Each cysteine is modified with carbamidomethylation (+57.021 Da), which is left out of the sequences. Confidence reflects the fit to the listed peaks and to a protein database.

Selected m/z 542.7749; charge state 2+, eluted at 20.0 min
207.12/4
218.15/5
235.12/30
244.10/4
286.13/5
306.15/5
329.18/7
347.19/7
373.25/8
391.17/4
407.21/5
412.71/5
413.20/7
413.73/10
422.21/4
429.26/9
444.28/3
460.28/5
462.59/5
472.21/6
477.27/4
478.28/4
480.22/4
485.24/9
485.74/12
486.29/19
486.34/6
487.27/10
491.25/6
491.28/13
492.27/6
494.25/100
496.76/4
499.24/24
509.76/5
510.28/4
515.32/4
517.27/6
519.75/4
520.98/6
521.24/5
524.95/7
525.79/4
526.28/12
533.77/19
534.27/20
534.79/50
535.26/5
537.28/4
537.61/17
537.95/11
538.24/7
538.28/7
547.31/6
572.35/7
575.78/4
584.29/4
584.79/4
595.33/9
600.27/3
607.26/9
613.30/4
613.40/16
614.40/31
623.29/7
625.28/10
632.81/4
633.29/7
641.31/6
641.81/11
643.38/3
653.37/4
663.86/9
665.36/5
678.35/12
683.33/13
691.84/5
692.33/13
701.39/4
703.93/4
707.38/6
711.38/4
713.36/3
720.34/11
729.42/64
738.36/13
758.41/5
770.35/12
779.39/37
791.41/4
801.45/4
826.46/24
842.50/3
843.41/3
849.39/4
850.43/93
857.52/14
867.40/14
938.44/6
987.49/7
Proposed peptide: PHATMSIEAK (very strong, 99%)
Chemical formula: C46H77N13O15S; Cleavage: one end was not made by the enzyme
Peak assignments:
- a2, 207.12
- y2, 218.15
- b2, 235.12
- b3, 306.15
- y3-18, 329.18
- y3, 347.19
- internal ATMS, 391.17
- y4, 460.28
- y9-18^2, 485.24
- y9-17^2, 485.74
- y9^2, 494.25
- precursor-18^2, 533.77
- precursor-17^2, 534.27
- b5, 538.24
- y5, 547.31
- b6-18, 607.26
- b6, 625.28
- y6, 678.35
- b7-18, 720.34
- b7, 738.36
- y7, 779.39
- b8-18, 849.39
- y8, 850.43
- b8, 867.40
- b9, 938.44
- y9, 987.49

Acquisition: The sample originates from Flavobacterium sp. F52. Sample details: material: whole cells; medium: minimal A medium with glucose. The proteins underwent trypsin digestion. Spectrometer: Orbitrap Fusion.